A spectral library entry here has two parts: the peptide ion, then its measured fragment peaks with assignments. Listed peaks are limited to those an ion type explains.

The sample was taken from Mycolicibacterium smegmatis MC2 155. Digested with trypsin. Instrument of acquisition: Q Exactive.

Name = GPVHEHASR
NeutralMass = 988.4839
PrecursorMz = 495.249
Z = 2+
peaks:
Mz 70.066, i 45, ann immonium P
Mz 72.082, i 13, ann immonium V
Mz 84.045, i 5, ann immonium E-H2O
Mz 110.072, i 100, ann immonium H
Mz 112.087, i 5, ann immonium R-NH3
Mz 127.087, i 61, ann a2
Mz 155.082, i 63, ann b2
Mz 175.119, i 24, ann y1
Mz 209.104, i 10, ann int(HA)
Mz 236.140, i 6, ann b3-H2O
Mz 239.115, i 6, ann int(HE-CO)
Mz 249.099, i 8, ann int(HE-H2O)
Mz 262.152, i 7, ann y2
Mz 267.109, i 21, ann int(HE)
Mz 333.188, i 13, ann y3
Mz 363.215, i 9, ann a4
Mz 368.678, i 49, ann y6(2+)
Mz 391.208, i 6, ann b4
Mz 466.739, i 4, ann y8(2+)
Mz 470.248, i 47, ann y4
Mz 520.250, i 5, ann b5
Mz 581.276, i 4, ann y5-H2O
Mz 599.291, i 39, ann y5
Mz 736.351, i 33, ann y6
Mz 835.419, i 10, ann y7
END
Estimated probability: 0.99